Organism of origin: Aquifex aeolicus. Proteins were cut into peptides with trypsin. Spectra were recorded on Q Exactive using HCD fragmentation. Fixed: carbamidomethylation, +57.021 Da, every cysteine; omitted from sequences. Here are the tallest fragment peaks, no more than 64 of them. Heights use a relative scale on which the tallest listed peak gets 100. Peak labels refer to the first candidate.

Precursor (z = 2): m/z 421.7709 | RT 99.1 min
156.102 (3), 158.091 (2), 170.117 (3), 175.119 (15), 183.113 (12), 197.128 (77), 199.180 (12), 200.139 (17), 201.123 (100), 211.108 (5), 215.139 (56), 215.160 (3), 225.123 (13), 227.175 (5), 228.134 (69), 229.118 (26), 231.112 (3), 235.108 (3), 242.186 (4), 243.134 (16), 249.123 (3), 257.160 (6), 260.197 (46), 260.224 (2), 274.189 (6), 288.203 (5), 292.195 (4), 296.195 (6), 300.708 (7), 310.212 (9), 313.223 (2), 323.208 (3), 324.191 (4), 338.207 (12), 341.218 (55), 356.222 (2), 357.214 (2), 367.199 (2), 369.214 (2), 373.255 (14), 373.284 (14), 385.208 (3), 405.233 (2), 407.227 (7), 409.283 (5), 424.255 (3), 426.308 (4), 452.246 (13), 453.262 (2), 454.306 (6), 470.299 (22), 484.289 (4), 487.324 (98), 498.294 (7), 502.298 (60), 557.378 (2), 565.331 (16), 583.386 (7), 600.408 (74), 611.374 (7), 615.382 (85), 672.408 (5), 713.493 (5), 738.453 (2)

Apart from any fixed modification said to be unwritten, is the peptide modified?
None to report.

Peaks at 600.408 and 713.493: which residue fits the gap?
Difference 113.085, in line with leucine or isoleucine (L/I) (residue mass 113.084).

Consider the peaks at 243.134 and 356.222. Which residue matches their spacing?
The gap equals 113.088 and corresponds to leucine or isoleucine (L/I), which has a residue mass of 113.084.

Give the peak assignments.
a2	215.139
b2-18	225.123
y2-18	242.186
b2	243.134
y2	260.197
y5-17(2+)	292.195
y5(2+)	300.708
b3-18	338.207
int LIN	341.218
b3	356.222
y3	373.284
b4-18	452.246
int LINL	454.306
y4-17	470.299
y4	487.324
b5-18	565.331
y5-17	583.386
y5	600.408
y6	713.493

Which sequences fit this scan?
ELINLIK (98%)

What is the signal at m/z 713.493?
The ion y6 gives the peak at m/z 713.493; it corresponds to the last 6 residues (LINLIK), charge 1+.

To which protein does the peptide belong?
Biotin carboxyl carrier protein of acetyl-CoA carboxylase (accB, O67375), residues 9 to 15.